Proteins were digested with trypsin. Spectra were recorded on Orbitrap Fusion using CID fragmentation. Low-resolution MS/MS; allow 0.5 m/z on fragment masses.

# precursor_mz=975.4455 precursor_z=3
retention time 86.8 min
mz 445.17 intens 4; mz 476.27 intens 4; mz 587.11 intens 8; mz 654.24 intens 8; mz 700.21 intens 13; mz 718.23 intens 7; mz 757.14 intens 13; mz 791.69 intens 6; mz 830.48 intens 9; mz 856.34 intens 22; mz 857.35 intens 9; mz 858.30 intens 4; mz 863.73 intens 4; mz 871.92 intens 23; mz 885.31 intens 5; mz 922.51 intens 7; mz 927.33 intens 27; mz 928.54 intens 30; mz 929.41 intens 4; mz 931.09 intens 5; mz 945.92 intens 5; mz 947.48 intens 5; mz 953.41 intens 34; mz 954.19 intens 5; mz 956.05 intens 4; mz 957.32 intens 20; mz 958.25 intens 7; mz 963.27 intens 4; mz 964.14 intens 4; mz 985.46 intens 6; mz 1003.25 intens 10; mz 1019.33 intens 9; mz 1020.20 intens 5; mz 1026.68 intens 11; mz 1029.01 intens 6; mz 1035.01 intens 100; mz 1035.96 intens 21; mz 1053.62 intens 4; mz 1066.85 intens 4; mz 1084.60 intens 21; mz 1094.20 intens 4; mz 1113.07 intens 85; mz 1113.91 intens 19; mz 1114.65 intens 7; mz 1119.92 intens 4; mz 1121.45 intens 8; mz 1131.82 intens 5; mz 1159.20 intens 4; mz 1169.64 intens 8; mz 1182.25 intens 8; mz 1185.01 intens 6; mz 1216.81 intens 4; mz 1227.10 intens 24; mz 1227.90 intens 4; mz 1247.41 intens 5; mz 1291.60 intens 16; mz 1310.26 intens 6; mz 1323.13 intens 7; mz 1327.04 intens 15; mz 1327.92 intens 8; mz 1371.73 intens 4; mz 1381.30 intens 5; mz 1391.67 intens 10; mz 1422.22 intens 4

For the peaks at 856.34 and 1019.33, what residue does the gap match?
The spacing comes out at 162.99. That corresponds to tyrosine (Y), residue mass 163.06.

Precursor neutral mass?
Subtract 1.00728 from the m/z and multiply the result by 3: 2923.315 Da.

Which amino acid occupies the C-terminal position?
The residue is lysine (K).

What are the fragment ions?
y(8) at 830.48, y(9) at 927.33, y(13) 2+ at 654.24, y(14) 2+ at 718.23, y(15) 2+ at 791.69, y(16) 2+ at 871.92, y(17) 2+ at 953.41, y(18) 2+ at 1035.01, y(19) 2+ at 1084.60, y(20) 2+ at 1113.07, y(21) 2+ at 1169.64, y(22) 2+ at 1227.10, y(23) 2+ at 1291.60, y(24) 2+ at 1327.04, y(25) 2+ at 1391.67, y(25) 3+ at 928.54, b(5) at 587.11, b(6) at 700.21, b(7) at 757.14, b(8) at 856.34, b(9) at 1019.33, b(8) M+1 at 857.35, b(9) M+1 at 1020.20

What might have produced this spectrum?
[Carbamyl]-VEAEDLGVYYC[Carbamidomethyl]FQGSHVPYTFGGGTK
Certainty: 90%

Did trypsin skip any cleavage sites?
The peptide contains none.